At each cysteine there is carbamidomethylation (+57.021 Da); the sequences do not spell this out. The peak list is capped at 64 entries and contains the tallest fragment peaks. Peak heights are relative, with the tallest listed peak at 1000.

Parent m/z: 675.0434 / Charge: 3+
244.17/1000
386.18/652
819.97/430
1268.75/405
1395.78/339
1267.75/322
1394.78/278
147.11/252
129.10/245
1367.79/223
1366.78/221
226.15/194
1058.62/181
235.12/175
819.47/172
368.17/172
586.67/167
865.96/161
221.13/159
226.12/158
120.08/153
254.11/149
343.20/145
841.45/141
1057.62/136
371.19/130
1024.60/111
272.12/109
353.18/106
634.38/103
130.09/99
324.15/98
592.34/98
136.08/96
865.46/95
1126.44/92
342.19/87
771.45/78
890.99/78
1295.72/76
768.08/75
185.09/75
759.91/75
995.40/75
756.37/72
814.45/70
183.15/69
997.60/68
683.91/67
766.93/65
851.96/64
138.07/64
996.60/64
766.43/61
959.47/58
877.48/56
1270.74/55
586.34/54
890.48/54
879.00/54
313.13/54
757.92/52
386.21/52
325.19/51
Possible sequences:
  TFHPSSVPLPLRQGYVPK (90%)
PTMs: none
Molecular formula: C95H147N25O24
Backbone bonds with an ion: 7 of 17
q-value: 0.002
Source protein: 28S ribosomal protein S35, mitochondrial (LOC113508990, A0A7E5X5V2)
Position in protein: 87-104
Species: Trichoplusia ni
Measured neutral mass: 2022.108 Da
Peak identities: 120.08 is imm(F) | 129.10 is y1-H2O+ | 130.09 is y1-NH3+ | 136.08 is imm(Y) | 147.11 is y1+ | 221.13 is a2+ | 226.15 is y2-H2O+ | 244.17 is y2+ | 254.11 is int PSS-H2O | 272.12 is int PSS | 368.17 is b3-H2O+ | 371.19 is int PSSV | 386.18 is b3+ | 592.34 is y16+++ | 634.38 is y11++ | 683.91 is y12++ | 756.37 is b7+ | 819.47 is y15++ | 879.00 is y16-H2O++ | 890.48 is b16++ | 890.99 is b16++ M+1 | 1057.62 is y9+ | 1058.62 is y9+ M+1 | 1267.75 is y11+ | 1268.75 is y11+ M+1

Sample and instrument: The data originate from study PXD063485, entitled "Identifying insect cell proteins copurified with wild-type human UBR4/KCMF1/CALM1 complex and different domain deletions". Organism of origin: Trichoplusia ni. Sample details: strain: High Five cells; material: purified recombinant human UBR4/KCMF1/CALM1 complex with copurified insect proteins; extract: HisTrap affinity and size-exclusion purification. Protease used: trypsin. Note that the data were acquired on Orbitrap Exploris 480 with HCD fragmentation.